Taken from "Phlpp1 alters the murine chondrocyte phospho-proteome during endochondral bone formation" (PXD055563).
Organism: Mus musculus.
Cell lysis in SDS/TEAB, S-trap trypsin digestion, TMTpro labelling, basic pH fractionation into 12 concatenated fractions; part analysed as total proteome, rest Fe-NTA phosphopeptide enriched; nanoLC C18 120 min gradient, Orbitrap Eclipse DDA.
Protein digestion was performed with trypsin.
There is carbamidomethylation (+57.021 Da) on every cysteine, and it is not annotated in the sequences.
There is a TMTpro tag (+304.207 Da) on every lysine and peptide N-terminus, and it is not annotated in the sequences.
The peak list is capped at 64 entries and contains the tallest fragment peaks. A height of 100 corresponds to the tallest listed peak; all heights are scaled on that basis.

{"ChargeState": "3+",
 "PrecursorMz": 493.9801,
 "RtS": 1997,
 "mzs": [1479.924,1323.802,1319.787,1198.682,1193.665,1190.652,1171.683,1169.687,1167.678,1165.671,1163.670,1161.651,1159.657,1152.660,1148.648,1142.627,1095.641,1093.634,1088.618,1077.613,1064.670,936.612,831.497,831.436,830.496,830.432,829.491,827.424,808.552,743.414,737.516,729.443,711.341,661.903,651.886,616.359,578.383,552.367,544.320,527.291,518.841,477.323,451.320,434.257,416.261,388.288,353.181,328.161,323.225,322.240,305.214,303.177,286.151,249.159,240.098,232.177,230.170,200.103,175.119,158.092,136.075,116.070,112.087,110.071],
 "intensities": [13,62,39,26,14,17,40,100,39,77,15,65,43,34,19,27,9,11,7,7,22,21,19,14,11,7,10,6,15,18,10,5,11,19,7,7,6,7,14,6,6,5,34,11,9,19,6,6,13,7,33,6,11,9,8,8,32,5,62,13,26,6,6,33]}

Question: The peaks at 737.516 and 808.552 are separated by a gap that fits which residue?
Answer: The gap comes to 71.036. The residue that fits is alanine (A), residue mass 71.037.

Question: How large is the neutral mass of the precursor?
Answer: 1478.918 Da, i.e. (m/z − 1.00728) × 3.

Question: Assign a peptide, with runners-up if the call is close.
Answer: KAQQLQR (very high)

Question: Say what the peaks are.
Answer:
175.12	y1
303.18	y2
416.26	y3
544.32	y4
743.41	y6
737.52	b1
808.55	b2
936.61	b3
1064.67	b4
158.09	y1-NH3
286.15	y2-NH3
527.29	y4-NH3
1479.92	precursor
112.09	imm R-NH3
305.21	tag ion

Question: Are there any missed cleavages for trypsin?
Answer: After K1; 1 in total.

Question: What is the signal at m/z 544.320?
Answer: The signal at m/z 544.320 corresponds to y4, namely the last 4 residues (QLQR), charge 1+.

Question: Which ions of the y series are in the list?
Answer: y1, y2, y3, y4 and y6.